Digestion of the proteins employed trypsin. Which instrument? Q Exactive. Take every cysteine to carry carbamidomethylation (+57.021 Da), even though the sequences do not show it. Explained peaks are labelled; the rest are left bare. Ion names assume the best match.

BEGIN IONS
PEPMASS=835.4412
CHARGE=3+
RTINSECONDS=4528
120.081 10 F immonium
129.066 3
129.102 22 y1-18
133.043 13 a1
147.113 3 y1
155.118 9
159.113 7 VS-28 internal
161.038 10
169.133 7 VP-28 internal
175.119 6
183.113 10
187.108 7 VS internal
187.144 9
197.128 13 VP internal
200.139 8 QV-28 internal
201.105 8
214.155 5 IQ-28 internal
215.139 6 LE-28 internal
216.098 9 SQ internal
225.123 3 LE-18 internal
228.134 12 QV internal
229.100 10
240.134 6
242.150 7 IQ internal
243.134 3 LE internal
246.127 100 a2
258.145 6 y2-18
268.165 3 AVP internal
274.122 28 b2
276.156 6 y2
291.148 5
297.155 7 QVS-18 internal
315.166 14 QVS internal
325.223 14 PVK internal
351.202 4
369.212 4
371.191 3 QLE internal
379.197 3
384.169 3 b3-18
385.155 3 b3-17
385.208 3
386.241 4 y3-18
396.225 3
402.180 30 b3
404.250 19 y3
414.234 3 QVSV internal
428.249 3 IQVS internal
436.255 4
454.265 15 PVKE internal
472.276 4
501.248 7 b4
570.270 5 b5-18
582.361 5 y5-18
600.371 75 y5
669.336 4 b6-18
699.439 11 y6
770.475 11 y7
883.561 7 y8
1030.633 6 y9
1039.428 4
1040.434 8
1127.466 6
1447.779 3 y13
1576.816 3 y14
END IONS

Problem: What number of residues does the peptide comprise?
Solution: Length: 22 residues.

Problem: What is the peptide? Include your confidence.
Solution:
1. CIQVSVQLEDSSQFLAVPVKEK (firm)

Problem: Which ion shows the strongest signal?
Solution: Peak at m/z 246.127, assigned a2: the first 2 residues (CI), charge 1+, minus CO.